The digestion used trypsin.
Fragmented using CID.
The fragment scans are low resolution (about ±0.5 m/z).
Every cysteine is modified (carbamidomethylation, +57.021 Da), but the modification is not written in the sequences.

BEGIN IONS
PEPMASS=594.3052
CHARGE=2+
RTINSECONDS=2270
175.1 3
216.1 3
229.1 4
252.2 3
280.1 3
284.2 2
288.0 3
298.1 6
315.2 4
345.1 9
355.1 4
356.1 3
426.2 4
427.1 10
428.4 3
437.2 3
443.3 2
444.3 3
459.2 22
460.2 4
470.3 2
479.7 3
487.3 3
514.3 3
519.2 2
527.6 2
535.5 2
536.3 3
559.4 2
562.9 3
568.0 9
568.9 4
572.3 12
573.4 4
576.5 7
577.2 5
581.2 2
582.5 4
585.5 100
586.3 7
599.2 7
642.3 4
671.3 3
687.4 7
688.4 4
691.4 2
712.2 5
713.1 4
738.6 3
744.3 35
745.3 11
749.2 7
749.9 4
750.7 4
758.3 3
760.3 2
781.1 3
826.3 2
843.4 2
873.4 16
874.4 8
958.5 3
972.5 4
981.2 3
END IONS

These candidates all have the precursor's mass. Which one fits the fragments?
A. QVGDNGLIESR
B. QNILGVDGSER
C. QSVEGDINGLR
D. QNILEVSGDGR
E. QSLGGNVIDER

Answer: C (QSVEGDINGLR). Per candidate, the matched b and y ions number 2 for A, 3 for B, 14 for C, 2 for D and 5 for E.

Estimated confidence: confident
Peak labels: 175.1 is y1, 216.1 is b2, 298.1 is b3-NH3, 315.2 is b3, 345.1 is y3, 426.2 is b4-H2O, 427.1 is b4-NH3, 444.3 is b4, 459.2 is y4, 460.2 is y4 isotope, 572.3 is y5, 573.4 is y5 isotope, 585.5 is precursor-H2O++, 599.2 is b6-NH3, 687.4 is y6, 688.4 is y6 isotope, 712.2 is b7-NH3, 744.3 is y7, 745.3 is y7 isotope, 826.3 is b8-NH3, 843.4 is b8, 873.4 is y8, 874.4 is y8 isotope, 972.5 is y9